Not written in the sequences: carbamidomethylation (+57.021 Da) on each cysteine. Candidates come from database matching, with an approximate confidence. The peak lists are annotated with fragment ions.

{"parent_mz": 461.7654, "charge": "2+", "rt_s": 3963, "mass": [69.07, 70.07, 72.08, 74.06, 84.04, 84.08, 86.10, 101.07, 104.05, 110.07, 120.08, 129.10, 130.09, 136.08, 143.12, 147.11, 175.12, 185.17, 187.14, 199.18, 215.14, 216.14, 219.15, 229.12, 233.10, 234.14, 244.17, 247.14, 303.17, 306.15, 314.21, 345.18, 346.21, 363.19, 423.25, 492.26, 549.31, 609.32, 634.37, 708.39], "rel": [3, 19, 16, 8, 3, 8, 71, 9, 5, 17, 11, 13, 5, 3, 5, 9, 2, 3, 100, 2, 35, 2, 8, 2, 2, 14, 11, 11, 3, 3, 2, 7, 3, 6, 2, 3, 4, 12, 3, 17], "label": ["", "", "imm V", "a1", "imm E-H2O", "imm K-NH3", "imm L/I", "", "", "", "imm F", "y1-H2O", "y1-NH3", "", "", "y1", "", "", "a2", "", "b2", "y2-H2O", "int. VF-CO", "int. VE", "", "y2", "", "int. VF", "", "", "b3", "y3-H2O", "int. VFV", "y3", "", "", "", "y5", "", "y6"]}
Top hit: TLVFVESK
Confidence: very high
Elemental formula: C43H71N9O13
Error: -1.0 ppm
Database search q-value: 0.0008
Observed mass: 921.516 Da
Order not fixed by the main ion series: T1-L2, F4-V5

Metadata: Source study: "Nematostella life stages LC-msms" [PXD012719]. The sample was obtained from Nematostella vectensis. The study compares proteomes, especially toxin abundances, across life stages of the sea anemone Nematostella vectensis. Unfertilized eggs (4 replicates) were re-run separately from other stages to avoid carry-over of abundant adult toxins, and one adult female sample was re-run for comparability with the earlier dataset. The peptides result from digestion with trypsin. Peptides were fragmented with HCD and the spectra were recorded on Q Exactive.